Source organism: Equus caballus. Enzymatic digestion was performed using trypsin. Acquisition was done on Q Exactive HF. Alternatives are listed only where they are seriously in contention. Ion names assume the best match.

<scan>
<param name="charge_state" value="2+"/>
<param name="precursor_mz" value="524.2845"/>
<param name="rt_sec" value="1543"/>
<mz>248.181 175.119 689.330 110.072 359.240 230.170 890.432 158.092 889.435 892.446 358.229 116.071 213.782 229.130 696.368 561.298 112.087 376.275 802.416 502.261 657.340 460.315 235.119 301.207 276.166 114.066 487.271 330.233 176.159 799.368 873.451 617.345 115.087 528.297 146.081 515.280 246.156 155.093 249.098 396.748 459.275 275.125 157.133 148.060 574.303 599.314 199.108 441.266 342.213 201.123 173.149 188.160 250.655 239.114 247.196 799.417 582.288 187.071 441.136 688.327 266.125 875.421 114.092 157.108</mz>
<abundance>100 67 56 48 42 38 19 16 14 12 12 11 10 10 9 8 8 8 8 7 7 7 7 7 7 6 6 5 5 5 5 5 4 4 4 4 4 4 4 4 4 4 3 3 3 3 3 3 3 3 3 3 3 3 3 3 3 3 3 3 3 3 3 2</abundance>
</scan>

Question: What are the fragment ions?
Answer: 112.087 [immonium R-NH3]; 157.108 [y1-H2O+]; 158.092 [y1-NH3+]; 175.119 [y1+]; 229.130 [y2-NH3+]; 230.170 [tag ion]; 246.156 [y2+]; 330.233 [a1+]; 342.213 [y3-NH3+]; 358.229 [b1+]; 359.240 [y3+]; 459.275 [a2+]; 487.271 [b2+]; 515.280 [precursor-H2O++]; 561.298 [y5+]; 574.303 [b3+]; 689.330 [b4+]; 802.416 [b5+]; 873.451 [b6+]

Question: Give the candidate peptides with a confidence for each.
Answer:
1. (+229.16)-QESDIAR (confidence 99%)

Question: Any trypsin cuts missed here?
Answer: Zero missed sites.

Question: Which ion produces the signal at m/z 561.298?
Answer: The peak at m/z 561.298 comes from y5+, that is, the last 5 residues (SDIAR), charge 1+.

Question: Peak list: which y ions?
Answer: y1, y2, y3 and y5.

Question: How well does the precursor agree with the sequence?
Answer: Compared with the calculated m/z (524.2852), the error amounts to -1.4 ppm.